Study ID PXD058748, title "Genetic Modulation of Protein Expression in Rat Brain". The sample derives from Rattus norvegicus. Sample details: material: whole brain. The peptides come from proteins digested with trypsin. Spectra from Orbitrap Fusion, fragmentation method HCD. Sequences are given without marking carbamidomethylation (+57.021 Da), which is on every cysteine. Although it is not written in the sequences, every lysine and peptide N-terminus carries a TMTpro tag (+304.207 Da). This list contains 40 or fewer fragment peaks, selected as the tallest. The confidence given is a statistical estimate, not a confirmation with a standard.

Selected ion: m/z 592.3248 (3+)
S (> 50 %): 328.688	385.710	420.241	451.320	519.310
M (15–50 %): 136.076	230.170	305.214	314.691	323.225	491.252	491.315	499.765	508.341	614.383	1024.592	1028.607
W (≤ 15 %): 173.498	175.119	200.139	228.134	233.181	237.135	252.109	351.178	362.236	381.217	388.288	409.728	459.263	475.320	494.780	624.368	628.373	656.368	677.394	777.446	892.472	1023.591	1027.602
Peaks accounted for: 451.320 = y(1) +K, 614.383 = y(2) +Y, 777.446 = y(3) +Y, 892.472 = y(4) +D, 420.241 = b(1) +D, 519.310 = b(2) +V, 656.368 = b(3) +H, 328.688 = b(3)^2+, 385.710 = b(4)^2+ +N, 499.765 = b(6)^2+ +LD, 491.252 = b(6)-NH3^2+, 491.315 = a(2), 628.373 = a(3), 200.139 = internal NL-CO, 228.134 = internal NL, 237.135 = internal VH, 252.109 = internal HN, 351.178 = internal VHN, 136.076 = imm(Y), 305.214 = tag ion
Top hit: DVHNLDYYK [very high, 99%]
Formula: C69[13C]14H125N15[15N]4O23; Theoretical neutral mass: 1773.9547 Da; Mass error: -1.2 ppm; Intensity explained: 70%; Protein's organism: Rattus norvegicus; Neutral mass: 1773.953 Da; Order taken from the database: none